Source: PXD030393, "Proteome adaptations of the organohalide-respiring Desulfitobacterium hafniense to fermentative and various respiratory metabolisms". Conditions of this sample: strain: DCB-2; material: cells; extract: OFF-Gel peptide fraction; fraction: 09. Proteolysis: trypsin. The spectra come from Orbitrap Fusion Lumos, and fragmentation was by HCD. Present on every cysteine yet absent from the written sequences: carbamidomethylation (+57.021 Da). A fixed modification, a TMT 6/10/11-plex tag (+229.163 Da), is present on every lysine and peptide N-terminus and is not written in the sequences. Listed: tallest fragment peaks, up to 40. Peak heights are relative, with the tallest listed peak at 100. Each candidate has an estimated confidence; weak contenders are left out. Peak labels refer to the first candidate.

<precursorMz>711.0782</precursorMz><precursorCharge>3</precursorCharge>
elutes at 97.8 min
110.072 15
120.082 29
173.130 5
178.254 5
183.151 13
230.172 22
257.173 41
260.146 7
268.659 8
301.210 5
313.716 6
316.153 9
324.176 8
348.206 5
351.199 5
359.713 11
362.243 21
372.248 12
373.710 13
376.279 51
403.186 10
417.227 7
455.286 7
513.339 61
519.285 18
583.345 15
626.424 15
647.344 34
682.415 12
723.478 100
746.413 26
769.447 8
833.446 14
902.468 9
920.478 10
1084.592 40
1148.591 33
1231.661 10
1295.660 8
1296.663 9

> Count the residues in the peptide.
The peptide has 15 residues.

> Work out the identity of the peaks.
376.279: y1 +K
513.339: y2 +H
257.173: y2(2+)
626.424: y3 +L
313.716: y3(2+)
723.478: y4 +P
362.243: y4(2+)
301.210: b1 +A
372.248: b2 +A
519.285: b3 +M[Oxidation]
647.344: b4 +Q
746.413: b5 +V
833.446: b6 +S
920.478: b7 +S
1148.591: b9 +LD
1295.660: b10 +F
455.286: b3-CH4SO
583.345: b4-CH4SO
682.415: b5-CH4SO
769.447: b6-CH4SO
902.468: b7-H2O
1084.592: b9-CH4SO
1231.661: b10-CH4SO
316.153: internal SLD
348.206: internal PLH
403.186: internal SSLD
110.072: Imm-H
120.082: Imm-F
230.172: cleaved tag
1296.663: b10+i

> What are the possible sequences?
AAM[Oxidation]QVSSLDFIPLHK
Certainty: 99%

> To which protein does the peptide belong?
DNA binding domain protein, excisionase family (Dhaf_4561, B8FWR4), residues 270 to 284.